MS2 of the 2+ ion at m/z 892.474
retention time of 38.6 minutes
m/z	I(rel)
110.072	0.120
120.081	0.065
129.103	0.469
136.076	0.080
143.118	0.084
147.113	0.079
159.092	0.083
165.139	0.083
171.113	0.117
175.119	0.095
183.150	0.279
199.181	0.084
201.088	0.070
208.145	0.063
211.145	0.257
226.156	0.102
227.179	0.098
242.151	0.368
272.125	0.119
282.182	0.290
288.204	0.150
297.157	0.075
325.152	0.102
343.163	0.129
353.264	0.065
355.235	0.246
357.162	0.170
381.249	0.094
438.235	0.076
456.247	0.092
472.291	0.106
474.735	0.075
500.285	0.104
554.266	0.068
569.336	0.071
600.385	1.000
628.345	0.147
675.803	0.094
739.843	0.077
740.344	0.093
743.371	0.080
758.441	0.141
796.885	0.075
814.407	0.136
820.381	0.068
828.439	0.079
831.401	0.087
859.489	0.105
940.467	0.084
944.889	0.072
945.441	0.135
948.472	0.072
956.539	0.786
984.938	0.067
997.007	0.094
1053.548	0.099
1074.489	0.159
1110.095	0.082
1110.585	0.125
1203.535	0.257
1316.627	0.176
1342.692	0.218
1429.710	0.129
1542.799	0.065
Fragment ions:
m/z 175.12: y1+
m/z 242.15: b2+
m/z 288.20: y2+
m/z 355.24: b3+
m/z 500.29: y4+
m/z 628.35: y5+
m/z 743.37: y6+
m/z 814.41: y7+
m/z 945.44: y8+
m/z 1074.49: y9+
m/z 1203.54: y10+
m/z 1316.63: y11+
m/z 1429.71: y12+
m/z 1542.80: y13+
Interpretation: LQILLEEMADQPDIR
Confidence: 0.99
PTMs: none | Chemical formula: C77H130N20O26S | Monoisotopic mass: 1782.9186 Da | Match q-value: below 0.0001 | Taxon: Nitratidesulfovibrio vulgaris | Neutral mass: 1782.933 Da | Stretches of unproven order: L1-Q2, P12-D13

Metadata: The study covers Nitratidesulfovibrio vulgaris str. Hildenborough and Methanococcus maripaludis S2. Recorded for this sample: material: whole cells; medium: CCMA medium, anaerobic, 37 °C; time: stationary phase. Digestion protease: trypsin. Instrument used: Orbitrap Exploris 480. Fragmentation used: HCD.